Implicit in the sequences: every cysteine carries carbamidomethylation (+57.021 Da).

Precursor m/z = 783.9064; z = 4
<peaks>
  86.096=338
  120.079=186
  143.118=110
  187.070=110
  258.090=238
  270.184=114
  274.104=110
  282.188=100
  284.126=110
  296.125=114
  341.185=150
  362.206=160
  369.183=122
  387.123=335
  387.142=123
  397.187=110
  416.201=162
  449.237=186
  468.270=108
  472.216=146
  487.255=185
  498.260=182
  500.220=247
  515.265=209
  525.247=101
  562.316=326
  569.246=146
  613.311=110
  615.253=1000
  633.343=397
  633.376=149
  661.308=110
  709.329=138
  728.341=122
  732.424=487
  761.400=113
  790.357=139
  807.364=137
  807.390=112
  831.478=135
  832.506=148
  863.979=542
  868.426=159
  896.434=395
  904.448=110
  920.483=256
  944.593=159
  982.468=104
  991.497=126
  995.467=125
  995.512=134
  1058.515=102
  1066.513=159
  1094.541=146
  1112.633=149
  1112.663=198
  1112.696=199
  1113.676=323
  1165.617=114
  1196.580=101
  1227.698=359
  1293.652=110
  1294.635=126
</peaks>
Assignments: 362.21 (y3); 449.24 (y4); 562.32 (y5); 732.42 (y7); 831.48 (y8); 944.59 (y9); 1112.66 (y11); 1227.70 (y12); 920.48 (y17++); 416.20 (b4); 515.27 (b5); 807.36 (b7); 661.31 (b6-NH3); 790.36 (b7-NH3); 143.12 (a2); 270.18 (internal VVA); 284.13 (internal DPA); 500.22 (internal LPCE); 86.10 (L/I immonium)
Hits:
* VAMNVYELSSAAGLPCEIDPALVVALSSQK (0.90)
PTMs: only the fixed ones; Molecular formula: C137H226N34O45S2; Calculated monoisotopic mass: 3131.5883 Da; Error: +2.6 ppm; Explained intensity: 33%; Bond coverage: 12 of 29; Protein's organism: Homo sapiens

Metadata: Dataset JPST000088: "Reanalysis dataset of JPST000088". The analysed material came from Homo sapiens. Raw data were re-searched with three search engines and a combined score under target-decoy FDR control. Runs are repeated analyses of the same fibroblast line, with no experimental groups. Proteins were cut into peptides with trypsin. MS used: TripleTOF 5600.